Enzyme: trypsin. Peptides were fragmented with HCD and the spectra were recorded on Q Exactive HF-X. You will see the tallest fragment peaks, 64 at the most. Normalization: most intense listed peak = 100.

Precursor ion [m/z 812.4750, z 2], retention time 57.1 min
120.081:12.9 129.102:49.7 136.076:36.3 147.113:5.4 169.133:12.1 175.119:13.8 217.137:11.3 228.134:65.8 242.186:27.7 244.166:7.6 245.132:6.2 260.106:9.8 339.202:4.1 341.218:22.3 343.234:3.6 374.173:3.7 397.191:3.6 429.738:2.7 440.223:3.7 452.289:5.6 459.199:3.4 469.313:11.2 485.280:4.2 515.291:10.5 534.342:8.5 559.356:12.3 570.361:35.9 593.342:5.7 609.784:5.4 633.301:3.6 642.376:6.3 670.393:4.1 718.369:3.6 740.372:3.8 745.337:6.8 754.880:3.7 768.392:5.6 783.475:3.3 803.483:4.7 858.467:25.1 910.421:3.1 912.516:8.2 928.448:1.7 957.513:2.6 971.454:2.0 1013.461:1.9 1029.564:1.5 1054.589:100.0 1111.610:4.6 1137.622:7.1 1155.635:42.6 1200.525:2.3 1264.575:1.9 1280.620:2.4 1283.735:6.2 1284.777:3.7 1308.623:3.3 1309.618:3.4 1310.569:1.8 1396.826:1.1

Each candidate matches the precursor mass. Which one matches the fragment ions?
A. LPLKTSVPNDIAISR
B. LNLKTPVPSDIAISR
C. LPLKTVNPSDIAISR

It is B, LNLKTPVPSDIAISR. Counting the matched b and y ions gives 2 for A, 12 for B and 4 for C.

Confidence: 0.99
Peak annotations:
mz,ion
175.119,y1
559.356,y5
858.467,y8
429.738,y8^2+
1054.589,y10
1155.635,y11
1283.735,y12
1396.826,y13
228.134,b2
341.218,b3
469.313,b4
570.361,b5
1137.622,y11-18
452.289,b4-17
242.186,LK internal
343.234,LKT internal